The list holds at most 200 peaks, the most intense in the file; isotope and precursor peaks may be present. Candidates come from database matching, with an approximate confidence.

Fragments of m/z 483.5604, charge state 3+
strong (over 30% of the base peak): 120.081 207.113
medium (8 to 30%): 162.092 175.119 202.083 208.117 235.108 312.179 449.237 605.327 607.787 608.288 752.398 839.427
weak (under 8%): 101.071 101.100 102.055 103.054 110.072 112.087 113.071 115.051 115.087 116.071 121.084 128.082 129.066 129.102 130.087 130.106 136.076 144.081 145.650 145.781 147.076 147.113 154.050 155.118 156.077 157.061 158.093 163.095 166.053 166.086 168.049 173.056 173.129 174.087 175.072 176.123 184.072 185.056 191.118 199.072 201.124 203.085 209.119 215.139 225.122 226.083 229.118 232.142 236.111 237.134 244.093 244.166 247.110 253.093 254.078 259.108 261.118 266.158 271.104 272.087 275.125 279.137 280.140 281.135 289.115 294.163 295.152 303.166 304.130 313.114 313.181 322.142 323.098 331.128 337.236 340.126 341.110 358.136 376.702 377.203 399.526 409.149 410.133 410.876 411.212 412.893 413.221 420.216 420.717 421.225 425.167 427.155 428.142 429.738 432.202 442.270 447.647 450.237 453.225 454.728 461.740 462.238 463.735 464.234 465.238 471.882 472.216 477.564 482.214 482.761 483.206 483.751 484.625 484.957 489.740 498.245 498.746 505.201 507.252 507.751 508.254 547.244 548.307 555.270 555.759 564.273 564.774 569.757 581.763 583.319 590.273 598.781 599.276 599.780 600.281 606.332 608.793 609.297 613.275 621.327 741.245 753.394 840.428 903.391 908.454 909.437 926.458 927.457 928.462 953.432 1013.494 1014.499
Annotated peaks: imm. H = 110.07; imm. R-NH3 = 112.09; imm. F = 120.08; imm. F 13C = 121.08; int SS-CO = 147.08; int SS-H2O = 157.06; y1-NH3 = 158.09; int SN-CO = 174.09; int SS = 175.07; y1 = 175.12; y1 13C = 176.12; int SN-H2O = 184.07; int SN = 202.08; int SN 13C = 203.09; a2 = 207.11; a2 13C = 208.12; a2 13C2 = 209.12; y3++ = 225.12; b2 = 235.11; b2 13C = 236.11; int VH = 237.13; int SNS-H2O = 271.10; int HH = 275.13; int SNS = 289.12; y2-NH3 = 295.15; y5++ = 303.17; b3-H2O = 304.13; y2 = 312.18; y2 13C = 313.18; b3 = 322.14; y6++ = 376.70; y6++ 13C = 377.20; y7-H2O++ = 411.21; y7++ = 420.22; y7++ 13C = 420.72; y3 = 449.24; y3 13C = 450.24; y8-H2O++ = 454.73; y8++ = 463.74; y8++ 13C = 464.23; parent-H2O+++ = 477.56; y9-H2O++ = 498.25; y9-H2O++ 13C = 498.75; b5-H2O = 505.20; y9++ = 507.25; y9++ 13C = 507.75; y9++ 13C2 = 508.25; y4 = 548.31; y10-H2O++ = 555.27; y10-NH3++ = 555.76; y10++ = 564.27; y10++ 13C = 564.77; y11-H2O++ = 598.78; y11-NH3++ = 599.28; y11-NH3++ 13C = 599.78; y11-NH3++ 13C2 = 600.28; y5 = 605.33; y5 13C = 606.33; y11++ = 607.79; y11++ 13C = 608.29; y11++ 13C2 = 608.79; y11++ 13C3 = 609.30; y6 = 752.40; y7 = 839.43; y7 13C = 840.43; y8-H2O = 908.45; y8-NH3 = 909.44; y8 = 926.46; y8 13C = 927.46; y8 13C2 = 928.46; y9 = 1013.49; y9 13C = 1014.50
Best hit: SFSNSSSFGVHHR
Estimated confidence: very high
Modifications: none
Formula: C62H89N21O20
Monoisotopic mass: 1447.6593 Da
From protein: Zinc finger protein 691 (ZNF691, Q5VV52)
Precursor neutral mass: 1447.659 Da
Residues the ladder does not order: S1-F2

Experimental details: The material is from Homo sapiens. Peptides were produced with trypsin as the protease. Acquired with HCD fragmentation.